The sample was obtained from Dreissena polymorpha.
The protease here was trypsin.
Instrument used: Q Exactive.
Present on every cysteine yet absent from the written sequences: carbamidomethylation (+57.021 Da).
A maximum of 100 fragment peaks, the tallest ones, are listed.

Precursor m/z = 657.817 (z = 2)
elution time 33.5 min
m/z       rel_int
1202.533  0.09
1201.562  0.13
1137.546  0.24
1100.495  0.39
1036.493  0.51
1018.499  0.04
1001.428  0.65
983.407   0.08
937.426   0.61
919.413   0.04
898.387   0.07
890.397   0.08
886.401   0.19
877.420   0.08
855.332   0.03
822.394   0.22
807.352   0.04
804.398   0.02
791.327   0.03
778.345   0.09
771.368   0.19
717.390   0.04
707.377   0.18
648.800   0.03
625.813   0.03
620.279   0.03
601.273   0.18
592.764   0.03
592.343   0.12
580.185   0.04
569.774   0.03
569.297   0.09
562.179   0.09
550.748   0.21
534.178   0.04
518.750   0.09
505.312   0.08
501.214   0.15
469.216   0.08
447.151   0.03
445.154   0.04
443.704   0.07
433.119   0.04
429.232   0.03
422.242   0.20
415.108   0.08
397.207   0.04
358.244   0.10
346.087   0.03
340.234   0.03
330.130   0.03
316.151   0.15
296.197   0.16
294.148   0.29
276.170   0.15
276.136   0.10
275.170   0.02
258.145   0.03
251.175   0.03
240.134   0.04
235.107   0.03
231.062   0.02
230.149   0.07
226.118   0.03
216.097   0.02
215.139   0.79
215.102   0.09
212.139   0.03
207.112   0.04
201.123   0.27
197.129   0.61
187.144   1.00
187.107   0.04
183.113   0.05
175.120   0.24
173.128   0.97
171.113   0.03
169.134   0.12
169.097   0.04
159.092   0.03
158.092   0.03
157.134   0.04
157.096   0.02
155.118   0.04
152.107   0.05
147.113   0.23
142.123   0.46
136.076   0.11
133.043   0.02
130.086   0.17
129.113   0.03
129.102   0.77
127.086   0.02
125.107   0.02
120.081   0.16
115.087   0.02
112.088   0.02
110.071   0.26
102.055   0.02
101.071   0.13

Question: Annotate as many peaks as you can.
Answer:
mz,ion
147.113,y1 +K
294.148,y2 +M[Oxidation]
422.242,y3 +K
771.368,y6 +DSF
886.401,y7 +D
443.704,y7(2+)
1001.428,y8 +D
501.214,y8(2+)
1100.495,y9 +V
550.748,y9(2+)
601.273,y10(2+) +T
215.139,b2 +IT
429.232,b4 +VD
129.102,y1-H2O
130.086,y1-NH3
230.149,y2-CH4SO
276.136,y2-H2O
358.244,y3-CH4SO
505.312,y4-CH4SO
592.343,y5-CH4SO
822.394,y7-CH4SO
937.426,y8-CH4SO
983.407,y8-H2O
469.216,y8-CH4SO(2+)
1036.493,y9-CH4SO
518.750,y9-CH4SO(2+)
1137.546,y10-CH4SO
592.764,y10-NH3(2+)
197.129,b2-H2O
296.197,b3-H2O
187.144,a2
625.813,p-CH4SO(2+)
648.800,p-H2O(2+)
173.128,internal TV-CO
183.113,internal TV-H2O
187.107,internal VD-CO
201.123,internal TV
207.112,internal SF-CO
215.102,internal VD
231.062,internal DD
235.107,internal SF
276.170,internal FK
316.151,internal TVD
330.130,internal VDD
346.087,internal DDD
433.119,internal DDDS
445.154,internal VDDD
120.081,imm. F

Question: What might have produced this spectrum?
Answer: ITVDDDSFKM[Oxidation]K
Match probability: 99%

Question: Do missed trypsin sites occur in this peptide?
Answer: 1, on the C-terminal side of K9.

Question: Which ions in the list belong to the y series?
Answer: y1, y2, y3, y6, y7, y8, y9 and y10.